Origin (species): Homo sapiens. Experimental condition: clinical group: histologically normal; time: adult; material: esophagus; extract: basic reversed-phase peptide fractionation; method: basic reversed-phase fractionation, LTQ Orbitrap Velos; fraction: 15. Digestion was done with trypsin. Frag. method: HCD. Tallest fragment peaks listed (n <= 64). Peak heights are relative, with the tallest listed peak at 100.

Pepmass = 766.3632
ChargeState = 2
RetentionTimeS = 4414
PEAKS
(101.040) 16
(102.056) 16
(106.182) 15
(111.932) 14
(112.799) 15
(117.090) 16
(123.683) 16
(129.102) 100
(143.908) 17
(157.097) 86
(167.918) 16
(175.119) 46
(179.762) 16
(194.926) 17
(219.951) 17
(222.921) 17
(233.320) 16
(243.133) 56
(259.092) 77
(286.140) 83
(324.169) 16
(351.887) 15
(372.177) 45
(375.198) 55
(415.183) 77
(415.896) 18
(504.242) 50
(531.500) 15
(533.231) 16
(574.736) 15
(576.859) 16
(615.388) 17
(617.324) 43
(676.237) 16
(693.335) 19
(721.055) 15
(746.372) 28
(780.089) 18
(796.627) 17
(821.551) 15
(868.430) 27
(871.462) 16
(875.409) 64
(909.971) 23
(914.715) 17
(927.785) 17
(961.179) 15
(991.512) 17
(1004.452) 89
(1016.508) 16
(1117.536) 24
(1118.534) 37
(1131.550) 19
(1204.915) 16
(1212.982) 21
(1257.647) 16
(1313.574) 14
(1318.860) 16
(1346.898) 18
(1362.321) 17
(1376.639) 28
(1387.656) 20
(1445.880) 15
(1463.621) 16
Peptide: [Carbamyl]-IEELEEELEAER - 0.50; or [Carbamyl]-IEELEEEIEAER - 0.50
Mass alone cannot separate the I and L versions.
Precursor neutral mass: 1530.712 Da
Annotated peaks (top candidate):
ion	m/z
imm(E)	102.06
a1	129.10
b1	157.10
y1	175.12
int(EL)	243.13
int(EE)	259.09
b2	286.14
int(EEL)	372.18
y3	375.20
b3	415.18
y4	504.24
y5	617.32
y6	746.37
y7	875.41
y8	1004.45
y9	1117.54